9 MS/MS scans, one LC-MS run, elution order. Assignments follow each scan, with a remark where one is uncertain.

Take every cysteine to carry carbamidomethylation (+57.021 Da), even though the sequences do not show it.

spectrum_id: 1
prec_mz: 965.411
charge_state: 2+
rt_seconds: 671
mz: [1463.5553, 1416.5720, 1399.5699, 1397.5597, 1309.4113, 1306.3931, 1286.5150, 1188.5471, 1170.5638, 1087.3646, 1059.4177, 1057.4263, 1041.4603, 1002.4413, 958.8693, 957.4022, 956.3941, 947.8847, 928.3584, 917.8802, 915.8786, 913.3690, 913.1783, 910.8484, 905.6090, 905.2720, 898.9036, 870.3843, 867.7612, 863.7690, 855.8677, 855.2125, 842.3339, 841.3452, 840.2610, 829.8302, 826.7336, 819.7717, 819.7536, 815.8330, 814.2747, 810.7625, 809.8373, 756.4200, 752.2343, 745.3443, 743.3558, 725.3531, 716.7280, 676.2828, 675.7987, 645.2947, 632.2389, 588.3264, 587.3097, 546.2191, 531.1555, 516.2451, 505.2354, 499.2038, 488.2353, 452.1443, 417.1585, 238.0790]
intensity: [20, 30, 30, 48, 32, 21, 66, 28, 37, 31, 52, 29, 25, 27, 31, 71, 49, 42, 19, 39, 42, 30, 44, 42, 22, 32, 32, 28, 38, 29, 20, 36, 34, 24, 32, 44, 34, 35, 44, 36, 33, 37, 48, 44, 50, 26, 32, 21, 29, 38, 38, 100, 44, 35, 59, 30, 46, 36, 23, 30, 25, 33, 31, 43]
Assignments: 587.31 is y(5), 841.35 is y(7) +SS(+79.97), 1057.43 is y(9) +ES, 1286.52 is y(11) +TQ, 516.25 is b(5), 745.34 is b(7) +QT, 1002.44 is b(9) +QE, 743.36 is y(7)-H3PO4, 1188.55 is y(11)-H3PO4, 1397.56 is y(12)-NH3, 913.37 is y(16)-NH3++, 956.39 is precursor-H2O++
Potential peptides:
* SSQNVQTQESSS(+79.97)PQSQK (60%)
* SSQNVQTQESS(+79.97)SPQSQK (20%)
* something else (20%)
The fragments leave the site open.

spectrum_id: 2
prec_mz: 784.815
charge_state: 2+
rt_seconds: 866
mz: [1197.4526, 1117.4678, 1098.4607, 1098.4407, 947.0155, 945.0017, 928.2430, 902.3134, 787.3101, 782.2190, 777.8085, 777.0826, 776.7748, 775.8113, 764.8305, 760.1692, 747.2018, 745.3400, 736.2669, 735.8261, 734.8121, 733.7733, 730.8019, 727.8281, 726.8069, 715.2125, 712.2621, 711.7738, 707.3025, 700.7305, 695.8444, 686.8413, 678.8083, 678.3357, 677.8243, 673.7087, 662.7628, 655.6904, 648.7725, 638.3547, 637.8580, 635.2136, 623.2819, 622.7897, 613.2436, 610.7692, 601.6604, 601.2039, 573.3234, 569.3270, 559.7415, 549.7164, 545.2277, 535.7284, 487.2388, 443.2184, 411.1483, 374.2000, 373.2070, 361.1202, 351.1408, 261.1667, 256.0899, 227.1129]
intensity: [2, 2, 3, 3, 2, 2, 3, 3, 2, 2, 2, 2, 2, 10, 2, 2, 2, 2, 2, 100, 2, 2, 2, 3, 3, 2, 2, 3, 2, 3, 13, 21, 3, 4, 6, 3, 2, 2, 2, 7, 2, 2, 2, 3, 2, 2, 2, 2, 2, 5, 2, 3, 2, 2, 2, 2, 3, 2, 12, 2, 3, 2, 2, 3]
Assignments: 373.21 is y(3) +PEK, 569.33 is y(5) +PV, 711.77 is b(11)++, 638.35 is y(6)-H3PO4, 902.31 is b(7)-H3PO4, 1098.44 is b(9)-H3PO4, 662.76 is b(11)-H3PO4++, 735.83 is precursor-H3PO4++, 775.81 is precursor-H2O++
Potential peptides:
* S(+79.97)RS(+79.97)VSRS(+79.97)PVPEK (20%)
* SRS(+79.97)VS(+79.97)RS(+79.97)PVPEK (15%)
* S(+79.97)RSVS(+79.97)RS(+79.97)PVPEK (15%)
* something else (50%)
The fragments leave the site open.

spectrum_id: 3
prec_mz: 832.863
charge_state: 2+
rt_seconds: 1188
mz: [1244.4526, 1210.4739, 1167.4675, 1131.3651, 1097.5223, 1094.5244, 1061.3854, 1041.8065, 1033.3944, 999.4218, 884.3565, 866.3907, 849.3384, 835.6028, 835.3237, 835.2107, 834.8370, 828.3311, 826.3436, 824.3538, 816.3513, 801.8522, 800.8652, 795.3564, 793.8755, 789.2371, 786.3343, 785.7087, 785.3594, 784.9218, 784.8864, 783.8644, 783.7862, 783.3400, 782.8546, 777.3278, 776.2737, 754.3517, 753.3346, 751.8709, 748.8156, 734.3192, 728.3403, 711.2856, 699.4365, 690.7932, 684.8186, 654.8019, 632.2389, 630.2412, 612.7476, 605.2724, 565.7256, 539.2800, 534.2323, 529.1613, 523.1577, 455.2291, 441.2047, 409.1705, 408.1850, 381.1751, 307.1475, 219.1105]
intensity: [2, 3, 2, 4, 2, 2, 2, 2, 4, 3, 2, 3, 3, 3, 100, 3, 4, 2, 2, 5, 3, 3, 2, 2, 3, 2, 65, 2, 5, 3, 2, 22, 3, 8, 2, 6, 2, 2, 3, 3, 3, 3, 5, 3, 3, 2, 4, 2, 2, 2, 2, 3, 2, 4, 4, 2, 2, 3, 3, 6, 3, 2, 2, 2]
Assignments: 753.33 is y(7), 1094.52 is y(10) +EVL, 999.42 is b(9), 783.86 is precursor-H3PO4++, 800.87 is precursor-CH4SO++, 824.35 is precursor-NH3++
Potential peptides:
* KAGS(+79.97)M(+15.99)EVLSETSSSR (25%)
* something else (75%)

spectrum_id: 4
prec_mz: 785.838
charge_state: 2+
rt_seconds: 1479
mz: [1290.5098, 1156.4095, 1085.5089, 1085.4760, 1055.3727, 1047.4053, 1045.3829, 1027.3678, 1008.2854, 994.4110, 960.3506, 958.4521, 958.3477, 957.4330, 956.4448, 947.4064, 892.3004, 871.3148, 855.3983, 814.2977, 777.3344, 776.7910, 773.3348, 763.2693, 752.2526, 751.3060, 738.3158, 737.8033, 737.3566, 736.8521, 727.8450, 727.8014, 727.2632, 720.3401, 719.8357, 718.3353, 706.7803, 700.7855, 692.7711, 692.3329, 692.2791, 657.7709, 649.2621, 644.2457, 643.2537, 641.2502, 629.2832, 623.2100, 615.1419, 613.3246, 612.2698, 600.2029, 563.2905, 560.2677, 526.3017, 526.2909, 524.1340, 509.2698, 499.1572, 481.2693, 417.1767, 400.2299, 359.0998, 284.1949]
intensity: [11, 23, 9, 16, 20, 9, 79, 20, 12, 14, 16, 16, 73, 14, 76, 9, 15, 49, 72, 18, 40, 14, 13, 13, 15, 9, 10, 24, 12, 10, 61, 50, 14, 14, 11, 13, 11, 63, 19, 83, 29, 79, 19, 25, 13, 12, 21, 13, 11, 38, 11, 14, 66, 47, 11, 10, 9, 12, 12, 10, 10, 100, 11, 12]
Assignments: 560.27 is y(5), 727.26 is y(6) +S(+79.97), 814.30 is y(7) +S, 871.31 is y(8) +G, 958.35 is y(9) +S, 1045.38 is y(10) +S, 644.25 is y(12)++ +NQ, 700.79 is y(13)++ +L, 284.19 is b(3) +GIL, 526.30 is b(5) +NQ, 613.32 is b(6) +S, 629.28 is y(6)-H3PO4, 773.33 is y(8)-H3PO4, 947.41 is y(10)-H3PO4, 1027.37 is y(10)-H2O, 1156.41 is y(11)-NH3, 692.28 is y(13)-NH3++, 509.27 is b(5)-NH3, 736.85 is precursor-H3PO4++, 777.33 is precursor-NH3++, 737.36 is precursor-H3PO4++ iso1
Potential peptides:
* GILNQSSGSS(+79.97)PDSNK (98%)
Mods: phosphorylation on S10
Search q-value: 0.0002
Residues the ladder does not order: G1-I2, N4-Q5, P11-K15

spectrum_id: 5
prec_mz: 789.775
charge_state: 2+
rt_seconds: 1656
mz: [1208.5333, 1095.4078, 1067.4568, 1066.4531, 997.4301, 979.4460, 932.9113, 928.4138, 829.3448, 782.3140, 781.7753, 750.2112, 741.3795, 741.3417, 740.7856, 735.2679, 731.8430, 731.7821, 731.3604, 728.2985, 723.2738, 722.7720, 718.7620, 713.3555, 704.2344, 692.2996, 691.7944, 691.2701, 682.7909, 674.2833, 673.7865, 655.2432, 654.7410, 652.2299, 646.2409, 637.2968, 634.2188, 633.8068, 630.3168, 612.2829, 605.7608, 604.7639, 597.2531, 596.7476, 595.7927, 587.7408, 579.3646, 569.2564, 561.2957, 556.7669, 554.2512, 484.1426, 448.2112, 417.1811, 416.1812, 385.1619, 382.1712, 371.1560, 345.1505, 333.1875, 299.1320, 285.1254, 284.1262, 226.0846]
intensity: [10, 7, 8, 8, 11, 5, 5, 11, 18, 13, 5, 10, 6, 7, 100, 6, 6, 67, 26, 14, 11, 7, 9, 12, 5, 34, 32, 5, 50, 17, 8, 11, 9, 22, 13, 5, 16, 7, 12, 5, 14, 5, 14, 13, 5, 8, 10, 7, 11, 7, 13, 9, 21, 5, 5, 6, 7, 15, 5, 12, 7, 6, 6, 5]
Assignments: 333.19 is y(3) +GTR, 448.21 is y(4) +D, 561.30 is y(5) +L, 728.30 is y(6) +S(+79.97), 829.34 is y(7) +T, 928.41 is y(8) +V, 1095.41 is y(9) +S(+79.97), 484.14 is b(5), 750.21 is b(7) +S(+79.97)V, 630.32 is y(6)-H3PO4, 731.36 is y(7)-H3PO4, 997.43 is y(9)-H3PO4, 654.74 is y(12)-H3PO4++, 299.13 is b(4)-H3PO4, 652.23 is b(7)-H3PO4, 740.79 is precursor-H3PO4++, 655.24 is y(12)-H3PO4++ iso1
Potential peptides:
* TAS(+79.97)GSS(+79.97)VTS(+79.97)LDGTR (60%)
* TASGS(+79.97)S(+79.97)VTS(+79.97)LDGTR (25%)
* T(+79.97)ASGSS(+79.97)VTS(+79.97)LDGTR (5%)
The fragments leave the site open.

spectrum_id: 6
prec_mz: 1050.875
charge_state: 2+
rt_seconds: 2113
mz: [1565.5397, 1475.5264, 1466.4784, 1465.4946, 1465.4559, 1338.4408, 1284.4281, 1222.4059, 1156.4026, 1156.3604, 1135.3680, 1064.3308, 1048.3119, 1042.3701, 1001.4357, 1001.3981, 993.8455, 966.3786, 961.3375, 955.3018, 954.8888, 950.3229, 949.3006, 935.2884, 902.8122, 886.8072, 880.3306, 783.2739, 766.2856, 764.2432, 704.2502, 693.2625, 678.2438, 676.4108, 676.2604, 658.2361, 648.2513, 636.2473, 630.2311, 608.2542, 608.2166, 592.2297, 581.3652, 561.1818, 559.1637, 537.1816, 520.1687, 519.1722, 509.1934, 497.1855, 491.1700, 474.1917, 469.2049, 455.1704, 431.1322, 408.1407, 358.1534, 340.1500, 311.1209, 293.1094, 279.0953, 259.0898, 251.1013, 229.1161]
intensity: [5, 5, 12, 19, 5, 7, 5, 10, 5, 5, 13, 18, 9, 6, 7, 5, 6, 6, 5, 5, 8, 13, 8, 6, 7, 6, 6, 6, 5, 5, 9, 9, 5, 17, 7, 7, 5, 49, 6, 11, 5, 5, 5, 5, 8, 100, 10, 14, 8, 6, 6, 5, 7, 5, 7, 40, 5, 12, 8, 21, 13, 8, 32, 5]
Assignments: 311.12 is y(2) +EY, 497.19 is y(4) +GE, 949.30 is y(8), 1064.33 is y(9) +D, 1135.37 is y(10) +A, 1222.41 is y(11) +S, 1465.49 is y(14) +GAD, 279.10 is b(2) +DY, 408.14 is b(3) +E, 537.18 is b(4) +E, 636.25 is b(5) +V, 693.26 is b(6) +G, 966.38 is b(9) +ADS, 1475.53 is b(14), 293.11 is y(2)-H2O, 608.22 is y(5)-H2O, 519.17 is b(4)-H2O, 251.10 is a(2), 608.25 is a(5), 1042.37 is precursor-NH3++, 229.12 is int(EV), 259.09 is int(EE)
Potential peptides:
* DYEEVGADSADGEDEGEEY, carrying a sodium ion in place of a proton (+21.982 Da) at an undetermined site (90%)

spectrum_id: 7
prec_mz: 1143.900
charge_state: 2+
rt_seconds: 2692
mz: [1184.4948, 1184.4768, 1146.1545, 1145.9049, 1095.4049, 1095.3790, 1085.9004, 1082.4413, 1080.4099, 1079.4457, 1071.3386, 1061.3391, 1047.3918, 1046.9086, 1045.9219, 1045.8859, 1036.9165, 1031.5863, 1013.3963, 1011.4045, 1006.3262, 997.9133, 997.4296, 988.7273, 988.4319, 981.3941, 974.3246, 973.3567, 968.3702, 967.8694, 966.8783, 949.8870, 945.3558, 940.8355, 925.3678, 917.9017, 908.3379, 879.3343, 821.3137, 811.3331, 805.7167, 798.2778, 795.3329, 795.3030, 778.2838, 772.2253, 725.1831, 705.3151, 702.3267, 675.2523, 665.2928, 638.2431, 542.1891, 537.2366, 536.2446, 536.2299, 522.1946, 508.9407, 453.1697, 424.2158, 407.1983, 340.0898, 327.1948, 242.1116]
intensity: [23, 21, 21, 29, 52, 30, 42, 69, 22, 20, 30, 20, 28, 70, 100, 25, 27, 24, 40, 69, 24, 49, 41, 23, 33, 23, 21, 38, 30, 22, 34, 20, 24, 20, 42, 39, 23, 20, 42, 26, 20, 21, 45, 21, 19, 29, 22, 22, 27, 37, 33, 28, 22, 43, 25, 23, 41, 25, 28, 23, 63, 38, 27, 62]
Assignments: 407.20 is y(3) +EMK, 536.24 is y(4) +E, 795.33 is y(6) +MQ, 1011.40 is y(8) +SE, 1082.44 is y(9) +A, 340.09 is b(3) +S(+79.97)AT, 453.17 is b(4) +L, 925.37 is y(16)-H3PO4++, 242.11 is b(3)-H3PO4, 522.19 is b(5)-H3PO4, 1006.33 is b(9)-H3PO4
Potential peptides:
* S(+79.97)ATLS(+79.97)STES(+79.97)TASEMQEEMK (35%)
* S(+79.97)ATLS(+79.97)ST(+79.97)ESTASEMQEEMK (25%)
* S(+79.97)ATLS(+79.97)S(+79.97)TESTASEMQEEMK (20%)
* something else (20%)
The fragments leave the site open.

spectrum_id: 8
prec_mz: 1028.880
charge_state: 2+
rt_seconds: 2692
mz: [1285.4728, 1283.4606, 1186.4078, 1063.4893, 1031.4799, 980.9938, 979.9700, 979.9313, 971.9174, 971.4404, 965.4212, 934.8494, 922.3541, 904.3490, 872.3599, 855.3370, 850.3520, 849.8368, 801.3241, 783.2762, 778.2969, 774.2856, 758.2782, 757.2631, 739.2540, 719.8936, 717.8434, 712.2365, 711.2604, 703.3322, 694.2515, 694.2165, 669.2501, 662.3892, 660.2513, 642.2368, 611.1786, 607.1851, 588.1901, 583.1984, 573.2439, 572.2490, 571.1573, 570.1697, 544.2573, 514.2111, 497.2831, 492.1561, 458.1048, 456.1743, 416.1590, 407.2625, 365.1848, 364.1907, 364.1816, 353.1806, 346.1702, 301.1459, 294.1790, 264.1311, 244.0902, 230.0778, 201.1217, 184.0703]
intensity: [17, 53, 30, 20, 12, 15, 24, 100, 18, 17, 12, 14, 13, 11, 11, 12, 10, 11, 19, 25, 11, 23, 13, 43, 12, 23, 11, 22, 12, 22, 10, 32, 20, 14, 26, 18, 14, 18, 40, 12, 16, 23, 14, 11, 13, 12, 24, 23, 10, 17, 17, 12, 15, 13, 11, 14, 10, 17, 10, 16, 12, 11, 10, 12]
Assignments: 712.24 is y(7), 922.35 is y(9) +PI, 1186.41 is y(11) +PS(+79.97), 1283.46 is y(12) +P, 301.15 is b(3) +SVN, 660.25 is b(6) +EDD, 774.29 is b(7) +N, 694.22 is y(7)-H2O, 904.35 is y(9)-H2O, 642.24 is b(6)-H2O, 757.26 is b(7)-NH3, 230.08 is int(GGD)
Potential peptides:
* SVNEDDNPPS(+79.97)PIGGDMMDS (45%)
* SVNEDDNPPSPIGGDMMDS(+79.97) (30%)
* something else (25%)
The fragments leave the site open.

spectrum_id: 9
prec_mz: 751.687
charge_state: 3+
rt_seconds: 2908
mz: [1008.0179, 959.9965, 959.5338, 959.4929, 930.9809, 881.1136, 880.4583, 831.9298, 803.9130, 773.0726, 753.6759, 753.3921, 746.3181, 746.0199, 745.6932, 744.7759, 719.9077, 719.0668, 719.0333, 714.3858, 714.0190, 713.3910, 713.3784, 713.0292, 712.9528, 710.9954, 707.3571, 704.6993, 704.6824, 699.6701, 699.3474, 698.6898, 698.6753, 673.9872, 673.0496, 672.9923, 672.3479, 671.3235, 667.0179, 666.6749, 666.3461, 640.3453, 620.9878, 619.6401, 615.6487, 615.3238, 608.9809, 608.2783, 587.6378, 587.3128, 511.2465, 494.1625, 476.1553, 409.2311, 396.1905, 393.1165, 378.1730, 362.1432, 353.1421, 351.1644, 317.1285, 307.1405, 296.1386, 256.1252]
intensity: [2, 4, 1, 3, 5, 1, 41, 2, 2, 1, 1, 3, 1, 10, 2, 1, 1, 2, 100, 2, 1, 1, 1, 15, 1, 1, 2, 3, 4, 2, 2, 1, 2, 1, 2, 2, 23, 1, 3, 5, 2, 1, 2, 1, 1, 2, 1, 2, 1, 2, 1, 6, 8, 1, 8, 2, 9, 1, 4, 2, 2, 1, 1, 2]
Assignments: 831.93 is y(15)++, 880.46 is y(16)++ +P, 930.98 is y(17)++ +T, 959.49 is y(18)++ +G, 1008.02 is y(19)++ +P, 672.35 is y(19)+++, 393.12 is b(4), 494.16 is b(5) +T, 396.19 is b(5)-H3PO4, 476.16 is b(5)-H2O, 719.03 is precursor-H3PO4+++, 745.69 is precursor-H2O+++, 746.02 is precursor-NH3+++, 511.25 is int(PGTPGT), 960.00 is y(18)++ iso1
Potential peptides:
* AS(+79.97)PGTPGTPELRPTFSPAFSR (80%)
* something else (20%)

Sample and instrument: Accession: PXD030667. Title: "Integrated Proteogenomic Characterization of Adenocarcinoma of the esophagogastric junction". Source organism: Homo sapiens. Proteogenomic study of adenocarcinoma of the esophagogastric junction (AEG), profiling the proteome and phosphoproteome of tumor tissues and paired normal adjacent tissues from 103 untreated patients. Tumor versus normal differences and proteomic subtypes of tumors were examined. Tissue ground in liquid nitrogen, Triton X-100 lysis, TCA precipitation, trypsin digestion; IMAC phosphopeptide enrichment for phosphoproteome; nanoElute nanoLC on 25 cm C18 column, timsTOF Pro in PASEF mode. Enzyme used for proteolysis: trypsin.